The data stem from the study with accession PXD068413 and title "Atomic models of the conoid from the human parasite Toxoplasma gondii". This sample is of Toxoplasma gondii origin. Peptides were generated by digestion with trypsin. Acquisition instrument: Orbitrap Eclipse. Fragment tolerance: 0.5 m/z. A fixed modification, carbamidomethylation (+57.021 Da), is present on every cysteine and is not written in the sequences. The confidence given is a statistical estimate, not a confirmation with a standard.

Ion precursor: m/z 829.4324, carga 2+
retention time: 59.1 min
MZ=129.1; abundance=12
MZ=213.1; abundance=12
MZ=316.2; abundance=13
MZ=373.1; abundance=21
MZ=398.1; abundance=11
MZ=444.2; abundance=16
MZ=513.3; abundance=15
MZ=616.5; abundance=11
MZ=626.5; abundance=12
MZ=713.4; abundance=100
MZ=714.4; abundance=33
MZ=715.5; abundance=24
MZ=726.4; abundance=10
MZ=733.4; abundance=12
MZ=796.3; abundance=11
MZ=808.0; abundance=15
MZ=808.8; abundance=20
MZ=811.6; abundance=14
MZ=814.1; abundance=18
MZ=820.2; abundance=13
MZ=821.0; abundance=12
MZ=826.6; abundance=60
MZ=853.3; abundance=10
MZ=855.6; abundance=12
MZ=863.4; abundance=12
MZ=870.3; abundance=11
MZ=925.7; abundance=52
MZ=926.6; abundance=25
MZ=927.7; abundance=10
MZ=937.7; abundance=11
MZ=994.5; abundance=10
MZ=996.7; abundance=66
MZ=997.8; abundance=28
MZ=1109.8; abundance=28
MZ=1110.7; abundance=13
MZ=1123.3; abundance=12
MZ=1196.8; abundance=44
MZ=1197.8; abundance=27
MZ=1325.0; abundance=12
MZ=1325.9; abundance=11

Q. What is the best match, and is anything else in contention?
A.
#1 EGM[Oxidation]GASLAVLPAATTPR | 99%

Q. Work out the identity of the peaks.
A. 713.4 y7; 996.7 y10; 826.6 y8; 925.7 y9; 1196.8 y12; 714.4 y7 13C; 1109.8 y11; 997.8 y10 13C; 1197.8 y12 13C; 926.6 y9 13C; 373.1 b4-H2O; 444.2 b5-H2O; 316.2 b3-H2O; 1110.7 y11 13C; 1325.0 y14; 733.4 b8; 616.5 y6; 1325.9 y14 13C

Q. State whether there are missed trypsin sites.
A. It has none.

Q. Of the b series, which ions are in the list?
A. b8.

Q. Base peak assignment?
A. m/z 713.4 represents y7, namely the last 7 residues (PAATTPR), charge 1+.